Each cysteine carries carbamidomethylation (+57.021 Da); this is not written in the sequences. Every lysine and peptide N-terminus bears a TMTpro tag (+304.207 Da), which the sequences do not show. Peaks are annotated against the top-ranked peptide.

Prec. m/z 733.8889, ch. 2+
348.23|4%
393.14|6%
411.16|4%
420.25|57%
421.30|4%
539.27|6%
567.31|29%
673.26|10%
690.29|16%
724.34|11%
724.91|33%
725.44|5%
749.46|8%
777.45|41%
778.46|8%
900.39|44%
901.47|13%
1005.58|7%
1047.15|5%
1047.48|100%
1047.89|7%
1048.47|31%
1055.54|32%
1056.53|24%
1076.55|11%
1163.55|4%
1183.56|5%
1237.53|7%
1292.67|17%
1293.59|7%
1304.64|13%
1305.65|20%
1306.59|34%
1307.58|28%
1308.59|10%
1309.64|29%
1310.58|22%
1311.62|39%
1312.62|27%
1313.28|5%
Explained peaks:
690.29: y6+
900.39: y8+ +PL
1047.48: y9+ +F
420.25: b1+ +D
567.31: b2+ +F
777.45: b4+ +PL
1005.58: b6+ +PM
1076.55: b7+ +A
1163.55: b8+ +S
1292.67: b9+ +E
673.26: y6-NH3+
393.14: y7-H2O++
539.27: a2+
749.46: a4+
724.91: precursor-H2O++
421.30: b1+ iso1
778.46: b4+ iso1
901.47: y8+ iso1
1293.59: b9+ iso1
Possible identities:
* DFPLPMASER [0.99]
Modified residues: only the fixed ones
Mass error: +4.9 ppm
Backbone bonds with an ion: 7 of 9
Specificity: one end was not made by the enzyme

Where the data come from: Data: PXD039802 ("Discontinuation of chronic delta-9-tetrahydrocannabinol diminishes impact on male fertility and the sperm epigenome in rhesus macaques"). The sample analysed here came from Macaca mulatta. Peptides were produced with trypsin as the protease. The spectra were recorded on Orbitrap Fusion. Low-resolution MS/MS; allow 0.5 m/z on fragment masses.